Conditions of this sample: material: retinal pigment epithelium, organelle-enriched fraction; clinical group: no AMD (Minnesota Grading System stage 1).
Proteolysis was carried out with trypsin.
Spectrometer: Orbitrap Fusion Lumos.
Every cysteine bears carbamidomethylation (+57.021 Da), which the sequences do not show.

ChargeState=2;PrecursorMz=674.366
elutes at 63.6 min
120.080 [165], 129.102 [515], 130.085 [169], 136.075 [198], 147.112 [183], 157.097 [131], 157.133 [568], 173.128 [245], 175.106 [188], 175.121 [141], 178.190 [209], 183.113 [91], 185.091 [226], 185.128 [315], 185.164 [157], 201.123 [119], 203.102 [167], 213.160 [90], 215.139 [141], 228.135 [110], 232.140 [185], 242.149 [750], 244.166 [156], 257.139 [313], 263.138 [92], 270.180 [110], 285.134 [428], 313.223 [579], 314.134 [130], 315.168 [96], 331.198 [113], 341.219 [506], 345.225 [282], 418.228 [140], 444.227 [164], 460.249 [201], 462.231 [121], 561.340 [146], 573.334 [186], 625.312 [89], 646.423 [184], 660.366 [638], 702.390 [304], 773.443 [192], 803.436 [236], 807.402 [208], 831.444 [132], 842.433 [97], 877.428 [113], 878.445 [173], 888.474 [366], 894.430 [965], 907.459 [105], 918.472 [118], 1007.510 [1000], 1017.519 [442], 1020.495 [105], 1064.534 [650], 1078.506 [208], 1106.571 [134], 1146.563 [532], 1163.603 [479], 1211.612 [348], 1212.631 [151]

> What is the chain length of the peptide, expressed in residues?
13 residues.

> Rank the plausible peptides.
ALGVISNFQSSPK
Estimated confidence: almost certain

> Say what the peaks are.
- immonium F, 120.080
- y1-H2O, 129.102
- y1-NH3, 130.085
- y1, 147.112
- GV internal, 157.097
- a2, 157.133
- IS-CO internal, 173.128
- IS-H2O internal, 183.113
- SP internal, 185.091
- b2, 185.128
- VI-CO internal, 185.164
- IS internal, 201.123
- VI internal, 213.160
- b3, 242.149
- y2, 244.166
- LGV internal, 270.180
- a4, 313.223
- ISN internal, 315.168
- y3, 331.198
- b4, 341.219
- y4, 418.228
- ISNF internal, 462.231
- y7, 807.402
- y8, 894.430
- y9, 1007.510
- b10, 1017.519
- y10, 1106.571
- y11-NH3, 1146.563
- y11, 1163.603

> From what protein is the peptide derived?
Transmembrane and coiled-coil domains protein 1 (TMCC1, O94876), residues 404 to 416.

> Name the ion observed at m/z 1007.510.
Ion: y9. m/z: 1007.510. Corresponds to the last 9 residues (ISNFQSSPK), charge 1+.

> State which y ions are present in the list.
y1, y2, y3, y4, y7, y8, y9, y10 and y11.